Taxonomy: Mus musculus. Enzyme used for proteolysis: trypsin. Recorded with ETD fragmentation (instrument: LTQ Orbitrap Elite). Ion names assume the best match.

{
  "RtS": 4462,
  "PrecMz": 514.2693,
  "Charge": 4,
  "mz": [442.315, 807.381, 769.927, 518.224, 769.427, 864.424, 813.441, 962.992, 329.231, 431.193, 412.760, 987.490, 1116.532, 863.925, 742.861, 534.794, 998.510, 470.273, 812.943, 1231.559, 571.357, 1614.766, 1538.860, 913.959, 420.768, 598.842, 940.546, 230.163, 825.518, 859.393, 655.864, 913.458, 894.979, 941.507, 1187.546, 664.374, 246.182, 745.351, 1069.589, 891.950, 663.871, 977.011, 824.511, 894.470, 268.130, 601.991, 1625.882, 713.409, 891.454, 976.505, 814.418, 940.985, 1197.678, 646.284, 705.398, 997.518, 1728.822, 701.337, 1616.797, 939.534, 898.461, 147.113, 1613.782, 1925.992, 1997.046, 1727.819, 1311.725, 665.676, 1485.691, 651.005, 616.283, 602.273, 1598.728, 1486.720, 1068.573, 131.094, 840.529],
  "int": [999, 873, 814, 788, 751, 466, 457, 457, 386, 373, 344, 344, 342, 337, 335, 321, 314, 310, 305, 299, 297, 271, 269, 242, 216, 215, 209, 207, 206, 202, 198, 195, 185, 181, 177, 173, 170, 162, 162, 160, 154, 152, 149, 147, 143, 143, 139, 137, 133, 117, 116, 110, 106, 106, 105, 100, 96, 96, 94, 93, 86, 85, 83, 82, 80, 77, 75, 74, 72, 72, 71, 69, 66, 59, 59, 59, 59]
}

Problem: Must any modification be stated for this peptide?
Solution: No modification to report.

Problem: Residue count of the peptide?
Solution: Number of residues: 17.

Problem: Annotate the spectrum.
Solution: z1 131.094, y1 147.113, z2 230.163, y2 246.182, c2 268.130, z3 329.231, z7^2+ 412.760, c3 431.193, z4 442.315, z8^2+ 470.273, c4 518.224, z9^2+ 534.794, z5 571.357, z10^2+ 598.842, c10^2+ 616.283, c5 646.284, z16^3+ 651.005, z11^2+ 655.864, z12^2+ 705.398, c12^2+ 742.861, c6 745.351, z13^2+ 769.427, z13^2+ isotope 769.927, c13^2+ 807.381, z14^2+ 812.943, z14^2+ isotope 813.441, z7 824.511, z7+H 825.518, y7 840.529, c7 859.393, c14^2+ 863.925, c14^2+ isotope 864.424, z15^2+ 894.470, z15^2+ isotope 894.979, c15^2+ 913.458, c15^2+ isotope 913.959, z8 939.534, z8+H 940.546, c16^2+ 962.992, c8 987.490, z9 1068.573, z9+H 1069.589, c9 1116.532, z10+H 1197.678, c10 1231.559, z11+H 1311.725, z13+H 1538.860, z14+H 1625.882

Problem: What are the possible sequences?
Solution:
1. SYYSQVNKEDRPELVVK | very high, 99%